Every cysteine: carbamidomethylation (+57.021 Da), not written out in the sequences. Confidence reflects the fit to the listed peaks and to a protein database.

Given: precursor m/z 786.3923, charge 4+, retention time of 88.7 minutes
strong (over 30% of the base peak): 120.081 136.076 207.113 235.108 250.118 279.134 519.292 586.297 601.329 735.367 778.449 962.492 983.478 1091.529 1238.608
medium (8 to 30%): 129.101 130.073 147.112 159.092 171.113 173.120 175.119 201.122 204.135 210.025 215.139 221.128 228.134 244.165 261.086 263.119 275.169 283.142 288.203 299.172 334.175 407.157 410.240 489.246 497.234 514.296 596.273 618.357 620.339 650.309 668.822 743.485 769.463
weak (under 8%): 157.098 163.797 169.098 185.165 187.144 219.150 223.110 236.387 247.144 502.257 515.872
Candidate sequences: {"KHNLYFEAAFDTPANVDLITFDTPFAGK": "probable, 90%"}
Modified residues: none | Formula: C147H212N34O43 | Theoretical neutral mass: 3141.5448 Da | Intensity explained: 35% | Cleavages seen: 10 of 27 | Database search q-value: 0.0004 | Protein: Biotinidase (Btd, Q8CIF4) | Position in protein: 189-216 | Protein's organism: Mus musculus | Precursor neutral mass: 3141.540 Da | Residues the ladder does not order: K1-L4, Y5-A8, A9-D11, T12-I19, T20-F21, P24-F25
Marked peaks:
immonium F	120.08
y1-H2O	129.10
immonium Y	136.08
y1	147.11
y2	204.14
b4 2+	247.14
y3	275.17
PAN internal	283.14
PANVD internal	497.23
b8 2+	502.26
y5	519.29
y6	620.34
b11 2+	668.82
y7	735.37
y9	983.48

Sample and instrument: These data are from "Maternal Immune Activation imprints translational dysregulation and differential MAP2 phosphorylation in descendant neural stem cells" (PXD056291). The origin of the sample is Mus musculus. Recorded for this sample: material: neural stem cell line from fetal forebrain. The proteins underwent trypsin digestion. Instrument = Q Exactive.